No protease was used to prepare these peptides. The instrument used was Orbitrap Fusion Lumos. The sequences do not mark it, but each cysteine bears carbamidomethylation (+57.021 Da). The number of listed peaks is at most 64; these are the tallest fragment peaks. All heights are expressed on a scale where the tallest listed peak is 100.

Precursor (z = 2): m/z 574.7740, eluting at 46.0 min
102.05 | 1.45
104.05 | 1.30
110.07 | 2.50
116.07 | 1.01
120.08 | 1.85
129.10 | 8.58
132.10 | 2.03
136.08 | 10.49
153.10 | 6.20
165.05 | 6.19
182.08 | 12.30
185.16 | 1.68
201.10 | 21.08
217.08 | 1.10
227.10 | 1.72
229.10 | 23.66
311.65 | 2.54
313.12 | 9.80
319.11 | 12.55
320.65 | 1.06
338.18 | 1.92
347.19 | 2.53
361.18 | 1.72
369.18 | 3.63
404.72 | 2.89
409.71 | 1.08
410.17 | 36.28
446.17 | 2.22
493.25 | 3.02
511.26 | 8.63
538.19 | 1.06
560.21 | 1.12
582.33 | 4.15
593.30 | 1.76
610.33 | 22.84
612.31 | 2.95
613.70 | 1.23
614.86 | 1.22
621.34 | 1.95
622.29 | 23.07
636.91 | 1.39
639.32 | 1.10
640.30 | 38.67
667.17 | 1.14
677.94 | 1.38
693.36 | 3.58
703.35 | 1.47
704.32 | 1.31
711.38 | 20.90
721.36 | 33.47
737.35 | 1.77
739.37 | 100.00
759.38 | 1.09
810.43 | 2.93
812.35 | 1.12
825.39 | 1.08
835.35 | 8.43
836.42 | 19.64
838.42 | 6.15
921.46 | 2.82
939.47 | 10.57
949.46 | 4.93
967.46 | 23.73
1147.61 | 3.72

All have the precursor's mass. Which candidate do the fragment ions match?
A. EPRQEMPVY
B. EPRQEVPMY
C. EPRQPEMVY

Answer B: EPRQEVPMY.

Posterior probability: 0.99
Peak annotations:
| m/z | ion |
|---|---|
| 102.05 | a1 |
| 104.05 | Imm-M |
| 136.08 | Imm-Y |
| 182.08 | y1 |
| 201.10 | internal PM-28 |
| 227.10 | b2 |
| 229.10 | internal PM |
| 311.65 | b5-18^2 |
| 313.12 | y2 |
| 320.65 | b5^2 |
| 361.18 | b6-18^2 |
| 409.71 | b7-18^2 |
| 410.17 | y3 |
| 493.25 | b4-18 |
| 511.26 | b4 |
| 610.33 | internal PRQEV |
| 622.29 | b5-18 |
| 640.30 | b5 |
| 711.38 | a6 |
| 721.36 | b6-18 |
| 739.37 | b6 |
| 836.42 | b7 |
| 939.47 | a8 |
| 949.46 | b8-18 |
| 967.46 | b8 |